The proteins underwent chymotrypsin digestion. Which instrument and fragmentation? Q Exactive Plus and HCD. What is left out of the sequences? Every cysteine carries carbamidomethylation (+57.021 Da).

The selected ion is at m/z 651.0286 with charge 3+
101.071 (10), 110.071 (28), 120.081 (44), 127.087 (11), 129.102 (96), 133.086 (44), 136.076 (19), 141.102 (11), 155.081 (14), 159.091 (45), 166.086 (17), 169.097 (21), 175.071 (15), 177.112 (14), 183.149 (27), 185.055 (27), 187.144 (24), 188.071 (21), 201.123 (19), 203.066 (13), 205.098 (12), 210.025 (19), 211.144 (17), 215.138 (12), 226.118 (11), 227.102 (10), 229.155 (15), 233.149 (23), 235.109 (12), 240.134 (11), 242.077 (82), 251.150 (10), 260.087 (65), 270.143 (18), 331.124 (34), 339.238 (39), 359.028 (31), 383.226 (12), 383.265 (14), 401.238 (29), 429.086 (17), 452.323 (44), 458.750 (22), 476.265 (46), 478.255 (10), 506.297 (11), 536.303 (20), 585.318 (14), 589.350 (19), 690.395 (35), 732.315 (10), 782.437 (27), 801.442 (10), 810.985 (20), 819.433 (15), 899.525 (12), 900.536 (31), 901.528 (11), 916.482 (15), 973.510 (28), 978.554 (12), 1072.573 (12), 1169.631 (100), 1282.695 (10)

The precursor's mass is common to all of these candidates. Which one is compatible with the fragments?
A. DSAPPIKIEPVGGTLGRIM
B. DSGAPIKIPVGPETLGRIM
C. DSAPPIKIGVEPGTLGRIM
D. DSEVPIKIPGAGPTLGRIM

(B)
Number of matched b and y ions: 5 for A, 18 for B, 8 for C and 5 for D.

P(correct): 99%
Peak identities:
* 476.265 = y_4
* 589.350 = y_5 +L
* 690.395 = y_6 +T
* 819.433 = y_7 +E
* 916.482 = y_8 +P
* 458.750 = y_8++
* 973.510 = y_9 +G
* 1072.573 = y_10 +V
* 1169.631 = y_11 +P
* 585.318 = y_11++
* 1282.695 = y_12 +I
* 810.985 = y_15++ +PIK
* 203.066 = b_2 +DS
* 260.087 = b_3 +G
* 331.124 = b_4 +A
* 782.437 = b_8
* 978.554 = b_10 +PV
* 901.528 = b_18++
* 801.442 = y_7-H2O
* 478.255 = y_9-H2O++
* 185.055 = b_2-H2O
* 242.077 = b_3-H2O
* 175.071 = a_2
* 127.087 = int GP-CO
* 141.102 = int AP-CO
* 155.081 = int GP
* 169.097 = int AP
* 183.149 = int PI-CO
* 187.144 = int TL-CO
* 211.144 = int PI
* 215.138 = int TL
* 226.118 = int GAP
* 227.102 = int PE
* 339.238 = int PIK
* 452.323 = int PIKI